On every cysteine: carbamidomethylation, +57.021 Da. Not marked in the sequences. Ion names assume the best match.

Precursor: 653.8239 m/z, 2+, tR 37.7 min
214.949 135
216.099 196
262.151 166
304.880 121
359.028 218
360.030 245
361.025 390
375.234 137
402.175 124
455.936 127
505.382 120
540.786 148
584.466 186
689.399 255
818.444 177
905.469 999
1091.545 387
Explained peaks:
- y2 +SR, 262.151
- y3 +L, 375.234
- y5 +NK(+72.02), 689.399
- y6 +E, 818.444
- y7 +S, 905.469
- y8 +W, 1091.545
- b2 +NT, 216.099
- b3 +W, 402.175
Putative peptide: NTWSENK(+72.02)LSR (prob. 90%)
Chemical formula: C55H87N17O20
Explained intensity: 59%
Bond coverage: 6 of 9
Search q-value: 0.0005
Taxon: Homo sapiens
Measured neutral mass: 1305.633 Da
Stretches of unproven order: N1-T2, N6-K7, S9-R10

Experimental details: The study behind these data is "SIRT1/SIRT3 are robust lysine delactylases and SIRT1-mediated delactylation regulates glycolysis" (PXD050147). The sample material stems from Homo sapiens. Digestion was done with trypsin. Acquisition details: instrument Q Exactive HF, fragmentation HCD.